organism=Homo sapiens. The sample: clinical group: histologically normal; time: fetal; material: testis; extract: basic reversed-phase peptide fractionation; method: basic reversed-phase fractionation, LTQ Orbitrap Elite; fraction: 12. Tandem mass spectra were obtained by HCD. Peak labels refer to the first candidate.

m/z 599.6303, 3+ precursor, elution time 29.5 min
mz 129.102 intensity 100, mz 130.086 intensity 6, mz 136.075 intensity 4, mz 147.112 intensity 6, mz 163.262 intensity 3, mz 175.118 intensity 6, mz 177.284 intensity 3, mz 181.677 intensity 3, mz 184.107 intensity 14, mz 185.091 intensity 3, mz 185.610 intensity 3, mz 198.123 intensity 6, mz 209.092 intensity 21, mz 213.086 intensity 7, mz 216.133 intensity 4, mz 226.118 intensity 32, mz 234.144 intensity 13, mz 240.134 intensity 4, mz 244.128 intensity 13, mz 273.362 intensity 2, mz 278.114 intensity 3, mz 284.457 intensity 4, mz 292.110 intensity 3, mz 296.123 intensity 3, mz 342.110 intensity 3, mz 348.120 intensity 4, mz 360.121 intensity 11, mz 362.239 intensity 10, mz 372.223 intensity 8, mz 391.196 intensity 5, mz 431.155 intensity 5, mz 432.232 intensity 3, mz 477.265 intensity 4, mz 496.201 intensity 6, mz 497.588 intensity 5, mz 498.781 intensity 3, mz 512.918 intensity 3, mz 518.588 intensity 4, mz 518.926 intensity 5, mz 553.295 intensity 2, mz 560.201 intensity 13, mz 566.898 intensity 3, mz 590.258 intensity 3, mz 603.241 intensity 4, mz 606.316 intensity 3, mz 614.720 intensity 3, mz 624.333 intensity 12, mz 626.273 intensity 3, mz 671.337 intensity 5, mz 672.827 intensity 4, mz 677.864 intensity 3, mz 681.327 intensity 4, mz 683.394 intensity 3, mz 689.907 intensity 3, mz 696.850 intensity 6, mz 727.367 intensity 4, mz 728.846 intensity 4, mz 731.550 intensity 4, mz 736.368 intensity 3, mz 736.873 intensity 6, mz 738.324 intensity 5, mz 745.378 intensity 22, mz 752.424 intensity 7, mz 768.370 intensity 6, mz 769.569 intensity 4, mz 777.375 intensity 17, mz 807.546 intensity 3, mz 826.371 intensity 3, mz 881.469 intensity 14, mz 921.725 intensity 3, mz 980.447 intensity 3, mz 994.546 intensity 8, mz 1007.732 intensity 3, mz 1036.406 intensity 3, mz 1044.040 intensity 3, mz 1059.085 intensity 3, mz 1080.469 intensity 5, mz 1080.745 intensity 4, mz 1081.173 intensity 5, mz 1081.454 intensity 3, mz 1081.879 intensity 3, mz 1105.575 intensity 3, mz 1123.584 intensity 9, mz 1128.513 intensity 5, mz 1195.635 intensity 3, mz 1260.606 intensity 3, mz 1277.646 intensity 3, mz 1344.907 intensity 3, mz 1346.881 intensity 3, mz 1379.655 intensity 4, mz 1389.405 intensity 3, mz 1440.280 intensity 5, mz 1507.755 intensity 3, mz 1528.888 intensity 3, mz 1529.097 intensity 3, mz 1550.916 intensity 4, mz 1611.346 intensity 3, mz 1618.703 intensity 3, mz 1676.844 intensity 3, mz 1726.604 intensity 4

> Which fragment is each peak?
147.112 y1; 234.144 y2; 362.239 y3; 477.265 y4; 624.333 y5; 752.424 y6; 881.469 y7; 994.546 y8; 1123.584 y9; 671.337 y11++; 728.846 y12++; 777.375 y13++; 518.588 y13+++; 244.128 b2; 603.241 b5; 129.102 y1-H2O; 130.086 y1-NH3; 606.316 y5-H2O; 432.232 y7-H2O++; 1105.575 y9-H2O; 553.295 y9-H2O++; 696.850 y12-CH4SO++; 745.378 y13-CH4SO++; 768.370 y13-H2O++; 226.118 b2-H2O; 216.133 a2; 348.120 M[Oxidation]AE internal; 360.121 PDM[Oxidation] internal; 391.196 KFD internal; 431.155 PDM[Oxidation]A internal; 560.201 PDM[Oxidation]AE internal; 518.926 y13+++ isotope

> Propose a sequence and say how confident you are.
DKPDM[Oxidation]AEIEKFDKSK
Estimated probability: 0.99
Could also be: none found